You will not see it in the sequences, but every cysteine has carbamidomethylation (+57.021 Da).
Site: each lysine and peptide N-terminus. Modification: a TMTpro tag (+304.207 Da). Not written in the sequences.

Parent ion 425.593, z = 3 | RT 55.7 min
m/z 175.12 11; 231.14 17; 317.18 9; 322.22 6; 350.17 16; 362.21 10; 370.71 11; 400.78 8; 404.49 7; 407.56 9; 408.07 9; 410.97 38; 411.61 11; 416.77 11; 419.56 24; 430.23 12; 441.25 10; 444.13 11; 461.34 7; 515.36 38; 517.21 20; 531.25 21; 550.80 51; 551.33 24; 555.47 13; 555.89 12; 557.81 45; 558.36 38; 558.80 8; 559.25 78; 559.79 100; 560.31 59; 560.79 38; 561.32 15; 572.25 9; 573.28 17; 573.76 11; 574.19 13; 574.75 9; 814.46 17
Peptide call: RPWTLAAR (confidence 99%)
Mods: only the fixed ones
Molecular formula: C52[13C]7H96N16[15N]2O13
Calculated mass: 1273.7580 Da
Intensity explained: 31%
Bond coverage: 7 of 7
Protein: Monooxygenase, FAD-binding (KY5_2785c, A0A291Q8K5)
Position in protein: 365-372
Protein's organism: Streptomyces formicae
Stretches of unproven order: none
Peak identities:
m/z 175.12 11 [y1]; 231.14 17 [b1^2]; 317.18 9 [y3]; 322.22 6 [n/a]; 350.17 16 [y6-H2O^2]; 362.21 10 [n/a]; 370.71 11 [n/a]; 400.78 8 [n/a]; 404.49 7 [n/a]; 407.56 9 [n/a]; 408.07 9 [y7^2]; 410.97 38 [n/a]; 411.61 11 [n/a]; 416.77 11 [n/a]; 419.56 24 [precursor-H2O^3]; 430.23 12 [y4]; 441.25 10 [n/a]; 444.13 11 [n/a]; 461.34 7 [b1]; 515.36 38 [b6^2]; 517.21 20 [n/a]; 531.25 21 [y5]; 550.80 51 [b7^2]; 551.33 24 [n/a]; 555.47 13 [n/a]; 555.89 12 [n/a]; 557.81 45 [n/a]; 558.36 38 [b2]; 558.80 8 [n/a]; 559.25 78 [n/a]; 559.79 100 [n/a]; 560.31 59 [n/a]; 560.79 38 [n/a]; 561.32 15 [n/a]; 572.25 9 [n/a]; 573.28 17 [n/a]; 573.76 11 [n/a]; 574.19 13 [n/a]; 574.75 9 [n/a]; 814.46 17 [y7]

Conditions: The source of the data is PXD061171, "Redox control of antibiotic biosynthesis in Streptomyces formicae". The sample comes from Streptomyces formicae. Recorded for this sample: material: whole-cell biomass; medium: SFM agar; time: 5 days growth. The digest was prepared with trypsin. Tandem mass spectra were obtained on Orbitrap Eclipse by means of CID fragmentation. Expect fragment mass errors of up to 0.5 m/z.